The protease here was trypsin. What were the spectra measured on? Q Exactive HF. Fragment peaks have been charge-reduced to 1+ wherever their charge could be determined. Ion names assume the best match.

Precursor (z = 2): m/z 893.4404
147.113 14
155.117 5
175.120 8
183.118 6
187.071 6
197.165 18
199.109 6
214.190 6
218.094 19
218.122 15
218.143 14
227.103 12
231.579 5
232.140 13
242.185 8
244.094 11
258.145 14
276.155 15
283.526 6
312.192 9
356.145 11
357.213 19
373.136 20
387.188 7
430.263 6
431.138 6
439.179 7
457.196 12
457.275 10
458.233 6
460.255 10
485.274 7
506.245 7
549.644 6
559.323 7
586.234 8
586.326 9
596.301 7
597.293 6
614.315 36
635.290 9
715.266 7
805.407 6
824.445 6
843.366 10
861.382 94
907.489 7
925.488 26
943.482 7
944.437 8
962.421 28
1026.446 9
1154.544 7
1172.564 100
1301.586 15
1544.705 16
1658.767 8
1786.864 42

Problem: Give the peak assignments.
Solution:
147.113  y1 +K
276.155  y2 +E
506.245  y4 +TE
635.290  y5 +E
861.382  y7 +PE
962.421  y8 +T
1172.564  y10 +PL
1301.586  y11 +E
1544.705  y14 +DGA
242.185  b2 +KI
357.213  b3 +D
485.274  b5 +GA
614.315  b6 +E
824.445  b8 +PL
925.488  b9 +T
258.145  y2-H2O
387.188  y3-H2O
843.366  y7-H2O
944.437  y8-H2O
1154.544  y10-H2O
596.301  b6-H2O
597.293  b6-NH3
907.489  b9-H2O
214.190  a2
457.275  a5
199.109  internal TP
227.103  internal EP
244.094  internal DGA
312.192  internal PLT
356.145  internal PEE
373.136  internal DGAE
586.234  internal PEETE

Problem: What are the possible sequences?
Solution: KIDGAEPLTPEETEEK, firm

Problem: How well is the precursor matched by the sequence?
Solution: Since the calculated m/z is 893.4413, the error works out to -1.0 ppm.

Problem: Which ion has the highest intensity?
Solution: At m/z 1172.564 the ion is y10, which denotes the last 10 residues (PLTPEETEEK), charge 1+.

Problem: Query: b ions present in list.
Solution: b2, b3, b5, b6, b8 and b9.